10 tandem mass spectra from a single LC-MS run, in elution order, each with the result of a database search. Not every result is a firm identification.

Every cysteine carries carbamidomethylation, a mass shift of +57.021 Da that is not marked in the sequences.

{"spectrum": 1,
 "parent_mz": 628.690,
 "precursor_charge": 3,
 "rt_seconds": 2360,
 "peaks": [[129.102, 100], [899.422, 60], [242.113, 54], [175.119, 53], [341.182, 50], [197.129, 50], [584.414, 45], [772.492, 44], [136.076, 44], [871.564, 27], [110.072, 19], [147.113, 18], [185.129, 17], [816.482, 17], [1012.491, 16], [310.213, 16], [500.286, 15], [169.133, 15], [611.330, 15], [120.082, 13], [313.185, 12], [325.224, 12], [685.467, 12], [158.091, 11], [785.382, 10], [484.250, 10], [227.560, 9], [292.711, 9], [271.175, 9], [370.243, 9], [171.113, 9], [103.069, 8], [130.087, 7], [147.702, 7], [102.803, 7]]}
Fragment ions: 147.113 = y1 +K, 584.414 = y5, 292.711 = y5 2+, 685.467 = y6 +T, 772.492 = y7 +S, 871.564 = y8 +V, 785.382 = b7, 899.422 = b8 +N, 129.102 = y1-H2O, 130.087 = y1-NH3, 325.224 = internal PVK
Potential peptides:
1. DGLQNEKNIVSTPVKIK at M+1	0.85
2. another sequence or form	0.15

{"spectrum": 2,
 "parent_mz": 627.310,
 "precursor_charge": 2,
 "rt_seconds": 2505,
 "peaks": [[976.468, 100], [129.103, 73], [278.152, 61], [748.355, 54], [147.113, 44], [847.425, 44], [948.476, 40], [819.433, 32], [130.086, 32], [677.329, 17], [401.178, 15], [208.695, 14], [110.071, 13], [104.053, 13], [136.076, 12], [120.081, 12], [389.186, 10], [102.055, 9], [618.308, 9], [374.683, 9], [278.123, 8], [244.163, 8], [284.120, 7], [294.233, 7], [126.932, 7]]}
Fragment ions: 147.113 = y1 +K, 278.152 = y2 +M, 401.178 = b3 +[Acetyl]-RSD, 677.329 = b5 +LY, 748.355 = b6 +A, 374.683 = b6 2+, 847.425 = b7 +V, 976.468 = b8 +E, 129.103 = y1-H2O, 130.086 = y1-NH3, 389.186 = y3-H2O, 819.433 = a7, 948.476 = a8, 618.308 = p-H2O 2+, 102.055 = immonium E, 104.053 = immonium M, 136.076 = immonium Y
Potential peptides:
1. [Acetyl]-RSDLYAVEMK	0.70
2. another sequence or form	0.30

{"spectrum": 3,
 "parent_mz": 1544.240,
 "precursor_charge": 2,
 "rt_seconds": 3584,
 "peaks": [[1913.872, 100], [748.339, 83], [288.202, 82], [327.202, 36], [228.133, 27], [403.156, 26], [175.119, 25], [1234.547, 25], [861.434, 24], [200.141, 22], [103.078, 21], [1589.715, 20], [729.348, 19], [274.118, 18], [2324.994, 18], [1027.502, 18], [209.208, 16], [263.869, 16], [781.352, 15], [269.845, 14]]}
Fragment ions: 175.119 = y1 +R, 288.202 = y2 +L, 748.339 = y6, 861.434 = y7 +I, 1234.547 = y10 +DEE, 1589.715 = y13 +QVQ, 1913.872 = y16 +PQV, 228.133 = b2 +NL, 327.202 = b3 +V, 729.348 = b6 +SWE, 1027.502 = b9-H2O, 200.141 = a2, 274.118 = internal SW
Potential peptides:
1. NLVSWESQTQPQVQVQDEEITEDDLR at M+1	0.85
2. another sequence or form	0.15

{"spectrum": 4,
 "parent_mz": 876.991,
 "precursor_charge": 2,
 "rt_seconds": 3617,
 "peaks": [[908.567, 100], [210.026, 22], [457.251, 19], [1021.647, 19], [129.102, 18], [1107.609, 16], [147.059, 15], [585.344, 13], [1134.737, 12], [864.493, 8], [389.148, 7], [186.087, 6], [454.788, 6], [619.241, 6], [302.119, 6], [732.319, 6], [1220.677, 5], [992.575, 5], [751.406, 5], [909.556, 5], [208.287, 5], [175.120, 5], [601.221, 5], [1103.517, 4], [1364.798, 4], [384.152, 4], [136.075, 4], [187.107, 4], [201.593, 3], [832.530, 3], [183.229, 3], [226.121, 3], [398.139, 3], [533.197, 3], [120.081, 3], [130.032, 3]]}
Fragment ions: nothing assigned
Potential peptides: not identified

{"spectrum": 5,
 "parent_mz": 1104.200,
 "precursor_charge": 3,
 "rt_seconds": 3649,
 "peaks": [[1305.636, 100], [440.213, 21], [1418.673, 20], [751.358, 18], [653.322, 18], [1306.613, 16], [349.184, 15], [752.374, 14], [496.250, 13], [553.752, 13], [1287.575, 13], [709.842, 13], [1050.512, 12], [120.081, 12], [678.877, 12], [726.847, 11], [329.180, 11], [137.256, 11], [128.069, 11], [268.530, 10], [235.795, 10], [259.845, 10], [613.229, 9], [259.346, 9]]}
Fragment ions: 349.184 = y3 +SSR, 751.358 = y7, 1050.512 = y10 +AVE, 1305.636 = y13 +PGT, 653.322 = y13 2+, 726.847 = y14 2+ +F, 1418.673 = b13, 709.842 = b13 2+, 496.250 = b4-H2O, 329.180 = internal GTAV, 440.213 = internal PVDQ, 120.081 = immonium F
Potential peptides:
1. LEDRTSGELFAQAPVDQFPGTAVESVTDSSR at M+1	0.55
2. another sequence or form	0.45

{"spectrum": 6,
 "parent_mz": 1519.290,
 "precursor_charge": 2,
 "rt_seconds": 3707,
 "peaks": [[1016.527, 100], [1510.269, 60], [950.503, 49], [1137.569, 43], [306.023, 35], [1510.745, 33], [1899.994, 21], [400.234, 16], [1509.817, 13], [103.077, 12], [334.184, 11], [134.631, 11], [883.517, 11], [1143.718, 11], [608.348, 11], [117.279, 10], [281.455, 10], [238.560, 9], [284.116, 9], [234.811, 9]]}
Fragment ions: 400.234 = y4, 1016.527 = y10, 1899.994 = y19, 950.503 = y19 2+, 1137.569 = b11, 608.348 = b6-H2O, 1510.269 = p-NH3 2+
Potential peptides:
1. LPVQTSPEGLDAAFIGVPLDTGTSNRPGAR at M+1	0.60
2. another sequence or form	0.40

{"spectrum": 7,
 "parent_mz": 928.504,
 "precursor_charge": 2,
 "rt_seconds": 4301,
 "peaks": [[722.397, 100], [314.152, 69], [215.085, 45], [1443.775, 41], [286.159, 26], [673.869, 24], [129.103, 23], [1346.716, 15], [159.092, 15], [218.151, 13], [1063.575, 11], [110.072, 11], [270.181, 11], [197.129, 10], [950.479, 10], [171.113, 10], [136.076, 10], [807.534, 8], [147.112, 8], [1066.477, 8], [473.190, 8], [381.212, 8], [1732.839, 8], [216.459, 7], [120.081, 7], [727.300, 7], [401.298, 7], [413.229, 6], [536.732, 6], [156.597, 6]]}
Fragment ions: 147.112 = y1 +K, 218.151 = y2 +A, 381.212 = y3 +Y, 1346.716 = y12, 673.869 = y12 2+, 1443.775 = y13 +P, 722.397 = y13 2+, 215.085 = b2 +[Delta:H(2)C(2)]-MG, 314.152 = b3 +V, 413.229 = b4 +V, 129.103 = y1-H2O, 286.159 = a3, 197.129 = internal VP, 136.076 = immonium Y
Potential peptides:
1. [Delta:H(2)C(2)]-MGVVPPGTQVEQLLYAK	0.35
2. another sequence or form	0.65

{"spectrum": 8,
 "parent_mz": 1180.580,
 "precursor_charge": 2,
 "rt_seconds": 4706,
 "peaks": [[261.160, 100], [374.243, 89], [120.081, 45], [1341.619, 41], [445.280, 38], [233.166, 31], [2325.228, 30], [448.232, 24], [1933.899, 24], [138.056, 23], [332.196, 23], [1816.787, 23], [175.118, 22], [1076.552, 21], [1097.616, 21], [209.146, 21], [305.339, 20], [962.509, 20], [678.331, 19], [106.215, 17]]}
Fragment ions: 175.118 = y1 +R, 448.232 = y3 +WS, 1341.619 = y10, 1816.787 = y15, 261.160 = b2 +IF, 374.243 = b3 +L, 445.280 = b4 +A, 233.166 = a2, 332.196 = internal FLA, 120.081 = immonium F
Potential peptides:
1. IFLAVAN[Deamidated]SMAFQNDIFEWSR	0.70
2. IFLAVANSMAFQNDIFEWSR at M+1	0.15
Either deamidation, or the instrument picked a heavier isotope.

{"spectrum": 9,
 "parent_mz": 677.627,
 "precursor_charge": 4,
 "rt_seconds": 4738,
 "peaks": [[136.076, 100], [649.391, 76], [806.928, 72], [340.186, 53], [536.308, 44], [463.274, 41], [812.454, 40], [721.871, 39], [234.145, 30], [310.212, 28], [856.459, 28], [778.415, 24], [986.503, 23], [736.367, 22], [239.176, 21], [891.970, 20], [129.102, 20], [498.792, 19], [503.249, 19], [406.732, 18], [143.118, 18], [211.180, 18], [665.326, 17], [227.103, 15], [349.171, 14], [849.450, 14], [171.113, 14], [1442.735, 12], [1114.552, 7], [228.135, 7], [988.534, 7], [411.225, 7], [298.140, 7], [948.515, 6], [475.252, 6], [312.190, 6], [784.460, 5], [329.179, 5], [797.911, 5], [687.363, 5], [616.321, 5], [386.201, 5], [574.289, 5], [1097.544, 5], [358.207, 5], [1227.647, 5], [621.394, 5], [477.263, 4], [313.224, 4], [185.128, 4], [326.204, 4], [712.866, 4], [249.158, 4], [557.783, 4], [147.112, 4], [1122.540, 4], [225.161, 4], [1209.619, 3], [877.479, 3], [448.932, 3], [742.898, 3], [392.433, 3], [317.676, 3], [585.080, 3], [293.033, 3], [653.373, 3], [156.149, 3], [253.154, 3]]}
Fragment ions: 147.112 = y1 +K, 234.145 = y2 +S, 349.171 = y3 +D, 477.263 = y4 +K, 665.326 = y6 +GM, 736.367 = y7 +A, 849.450 = y8 +L, 986.503 = y9 +H, 1114.552 = y10 +Q, 557.783 = y10 2+, 1227.647 = y11 +I, 1442.735 = y14 +SGA, 721.871 = y14 2+, 778.415 = y15 2+ +I, 806.928 = y16 2+ +G, 856.459 = y17 2+ +V, 891.970 = y18 2+ +A, 948.515 = y19 2+ +I, 239.176 = b2 +[Delta:H(2)C(2)]-IV, 310.212 = b3 +A, 536.308 = b5 +PE, 649.391 = b6 +L, 812.454 = b7 +Y, 129.102 = y1-H2O, 1097.544 = y10-NH3, 712.866 = y14-H2O 2+, 797.911 = y16-H2O 2+, 211.180 = a2, 621.394 = a6, 784.460 = a7, 143.118 = internal VA-CO, 171.113 = internal VA, 185.128 = internal IA, 227.103 = internal PE, 228.135 = internal AVG, 298.140 = internal APE, 329.179 = internal ISGA, 340.186 = internal PEL, 411.225 = internal APEL, 503.249 = internal PELY, 136.076 = immonium Y
Potential peptides:
1. [Delta:H(2)C(2)]-IVAPELYIAVGISGAIQHLAGMKDSK	0.90

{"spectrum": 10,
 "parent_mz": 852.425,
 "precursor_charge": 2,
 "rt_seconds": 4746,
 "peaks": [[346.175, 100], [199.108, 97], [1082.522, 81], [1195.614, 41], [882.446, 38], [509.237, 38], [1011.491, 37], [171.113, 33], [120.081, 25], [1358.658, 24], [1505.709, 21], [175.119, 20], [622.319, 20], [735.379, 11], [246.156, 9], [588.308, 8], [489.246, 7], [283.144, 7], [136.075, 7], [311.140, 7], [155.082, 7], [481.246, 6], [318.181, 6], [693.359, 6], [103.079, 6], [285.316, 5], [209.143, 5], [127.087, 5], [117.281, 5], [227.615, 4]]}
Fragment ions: 175.119 = y1 +R, 246.156 = y2 +A, 489.246 = y4 +NE, 588.308 = y5 +V, 735.379 = y6 +F, 882.446 = y7 +F, 1011.491 = y8 +E, 1082.522 = y9 +A, 1195.614 = y10 +L, 1358.658 = y11 +Y, 199.108 = b2 +[Delta:H(2)C(2)]-TA, 346.175 = b3 +F, 509.237 = b4 +Y, 622.319 = b5 +L, 693.359 = b6 +A, 171.113 = a2, 318.181 = a3, 481.246 = a4, 283.144 = internal FY-CO, 311.140 = internal FY, 120.081 = immonium F, 136.075 = immonium Y
Potential peptides:
1. [Delta:H(2)C(2)]-TAFYLAEFFVNEAR	0.90

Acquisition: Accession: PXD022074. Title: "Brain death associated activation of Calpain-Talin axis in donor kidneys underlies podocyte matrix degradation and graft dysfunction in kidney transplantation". The sample was prepared from Homo sapiens. Sample details: run type: fraction series; material: kidney cortex biopsy, pooled; fraction: gel slice 17. The peptides result from digestion with trypsin. Which instrument? Q Exactive HF.